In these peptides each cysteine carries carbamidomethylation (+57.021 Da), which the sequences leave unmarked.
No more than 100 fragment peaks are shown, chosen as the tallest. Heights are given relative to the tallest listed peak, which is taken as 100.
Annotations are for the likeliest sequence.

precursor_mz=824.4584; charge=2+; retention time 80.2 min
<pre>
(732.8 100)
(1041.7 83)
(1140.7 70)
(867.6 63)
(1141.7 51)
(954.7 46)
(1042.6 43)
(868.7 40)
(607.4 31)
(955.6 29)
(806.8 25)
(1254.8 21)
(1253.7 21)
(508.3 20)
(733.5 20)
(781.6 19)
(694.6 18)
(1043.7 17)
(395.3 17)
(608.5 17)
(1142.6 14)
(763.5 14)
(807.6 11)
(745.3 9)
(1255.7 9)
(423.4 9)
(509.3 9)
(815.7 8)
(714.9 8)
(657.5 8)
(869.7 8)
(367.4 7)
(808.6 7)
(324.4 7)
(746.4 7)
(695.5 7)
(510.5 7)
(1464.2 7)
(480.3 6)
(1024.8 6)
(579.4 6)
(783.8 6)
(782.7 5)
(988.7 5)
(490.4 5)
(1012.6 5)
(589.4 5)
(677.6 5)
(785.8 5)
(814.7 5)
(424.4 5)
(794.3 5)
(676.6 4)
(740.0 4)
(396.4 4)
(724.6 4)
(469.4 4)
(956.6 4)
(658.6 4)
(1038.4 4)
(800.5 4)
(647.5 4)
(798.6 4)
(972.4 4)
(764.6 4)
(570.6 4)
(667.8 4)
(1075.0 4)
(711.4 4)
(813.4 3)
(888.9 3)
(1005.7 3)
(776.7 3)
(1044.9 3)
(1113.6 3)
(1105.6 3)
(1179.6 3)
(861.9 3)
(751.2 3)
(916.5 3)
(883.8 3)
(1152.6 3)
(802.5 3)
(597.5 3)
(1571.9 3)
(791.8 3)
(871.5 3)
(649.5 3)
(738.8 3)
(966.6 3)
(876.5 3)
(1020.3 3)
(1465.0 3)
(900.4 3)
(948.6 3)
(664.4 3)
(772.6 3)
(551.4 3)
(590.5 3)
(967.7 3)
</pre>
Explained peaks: y3 +FFR 469.4, y5 +ST 657.5, y7 +PL 867.6, y8 +S 954.7, y9 +S 1041.7, y10 +V 1140.7, y11 +I 1253.7, y13²⁺ +PI 732.8, b4 395.3, b5 +I 508.3, b6 +V 607.4, b7 +S 694.6, b8 +S 781.6, b5-H2O 490.4, b6-H2O 589.4, b7-H2O 676.6, b8-H2O 763.5, a4 367.4, a5 480.3, a6 579.4, prec-H2O²⁺ 815.7, b4+i 396.4, b5+i 509.3, b6+i 608.5, y5+i 658.6, b7+i 695.5, b8-H2O+i 764.6, b8+i 782.7, y7+i 868.7, y8+i 955.6, y9+i 1042.6, y10+i 1141.7
Best match: PSPIIVSSPLSTFFR
Confidence: 99%
Other contenders: nothing close
Mods: none | Formula: C78H122N18O21 | Explained intensity: 68% | Bonds covered: 8 of 14 | Species: Mus musculus

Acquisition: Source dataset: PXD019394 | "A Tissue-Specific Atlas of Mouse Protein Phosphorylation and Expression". Biological source: Mus musculus. Recorded for this sample: run type: fraction series; material: brain; extract: whole proteome, in-gel tryptic digest; fraction: 2. Proteolysis: trypsin. Spectra were recorded on LTQ Orbitrap using CID fragmentation. The fragment scans are low resolution (about ±0.5 m/z).